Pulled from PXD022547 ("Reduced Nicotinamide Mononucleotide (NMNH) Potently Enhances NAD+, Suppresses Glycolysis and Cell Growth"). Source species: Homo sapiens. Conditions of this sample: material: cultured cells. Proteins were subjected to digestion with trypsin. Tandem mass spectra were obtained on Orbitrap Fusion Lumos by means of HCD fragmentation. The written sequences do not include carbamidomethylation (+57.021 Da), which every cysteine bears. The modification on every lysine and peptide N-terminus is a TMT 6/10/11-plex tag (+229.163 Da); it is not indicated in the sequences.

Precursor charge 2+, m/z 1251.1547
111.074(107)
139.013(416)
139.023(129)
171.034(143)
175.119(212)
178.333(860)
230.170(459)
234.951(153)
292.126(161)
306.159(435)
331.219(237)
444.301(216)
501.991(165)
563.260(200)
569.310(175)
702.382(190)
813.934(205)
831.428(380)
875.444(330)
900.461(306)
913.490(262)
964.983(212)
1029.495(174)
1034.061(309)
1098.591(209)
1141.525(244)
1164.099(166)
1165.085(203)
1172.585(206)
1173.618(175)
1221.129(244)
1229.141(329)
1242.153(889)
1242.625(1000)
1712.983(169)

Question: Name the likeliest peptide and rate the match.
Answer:
#1 TLEEEAKTHEAQIQEMR: 0.99

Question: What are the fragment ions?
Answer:
m/z 175.119: y1
m/z 230.170: tag ion
m/z 306.159: y2
m/z 331.219: b1
m/z 444.301: b2
m/z 563.260: y4
m/z 702.382: b4
m/z 813.934: b10^2+
m/z 831.428: b5
m/z 875.444: y7
m/z 900.461: y13^2+
m/z 913.490: b12^2+
m/z 964.983: y14^2+
m/z 1029.495: y15^2+
m/z 1034.061: b14^2+
m/z 1098.591: b15^2+
m/z 1141.525: y9
m/z 1164.099: b16^2+
m/z 1242.153: precursor-H2O^2+
m/z 1242.625: precursor-NH3^2+

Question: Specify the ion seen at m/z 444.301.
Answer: It is b2 at m/z 444.301: the first 2 residues (TL), charge 1+.

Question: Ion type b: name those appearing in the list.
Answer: b1, b2, b4, b5, b10, b12, b14, b15 and b16.

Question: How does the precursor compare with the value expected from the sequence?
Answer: Against the calculated m/z of 1251.1571, the error is -2.0 ppm.